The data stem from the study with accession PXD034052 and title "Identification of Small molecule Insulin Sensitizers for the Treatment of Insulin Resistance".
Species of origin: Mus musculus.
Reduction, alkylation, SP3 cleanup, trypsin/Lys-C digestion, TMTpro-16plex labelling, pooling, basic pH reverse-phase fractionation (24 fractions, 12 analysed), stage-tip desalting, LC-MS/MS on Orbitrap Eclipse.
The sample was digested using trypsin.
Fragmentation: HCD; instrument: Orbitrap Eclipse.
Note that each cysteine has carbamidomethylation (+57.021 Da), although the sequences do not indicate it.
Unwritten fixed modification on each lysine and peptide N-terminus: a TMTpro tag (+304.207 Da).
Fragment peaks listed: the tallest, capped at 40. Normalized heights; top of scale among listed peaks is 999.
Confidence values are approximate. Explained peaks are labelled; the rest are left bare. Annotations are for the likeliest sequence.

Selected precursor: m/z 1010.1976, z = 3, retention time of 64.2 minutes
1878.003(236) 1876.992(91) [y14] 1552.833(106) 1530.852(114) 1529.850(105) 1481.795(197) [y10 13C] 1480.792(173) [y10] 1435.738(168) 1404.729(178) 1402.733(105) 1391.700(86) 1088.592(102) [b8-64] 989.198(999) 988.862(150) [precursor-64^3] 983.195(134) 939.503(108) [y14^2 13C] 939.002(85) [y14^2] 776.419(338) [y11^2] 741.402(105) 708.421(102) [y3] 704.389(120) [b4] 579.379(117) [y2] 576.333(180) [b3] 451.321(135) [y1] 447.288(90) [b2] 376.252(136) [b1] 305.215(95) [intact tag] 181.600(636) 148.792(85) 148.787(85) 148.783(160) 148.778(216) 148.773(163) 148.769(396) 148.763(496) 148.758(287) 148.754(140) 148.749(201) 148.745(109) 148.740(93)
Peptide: AAEQM(+15.99)STLPIDAPSPLENLEQK with a sodium ion in place of a proton (+21.982 Da) (unlocalised)
Match confidence: 40%
Close rivals: something else 60%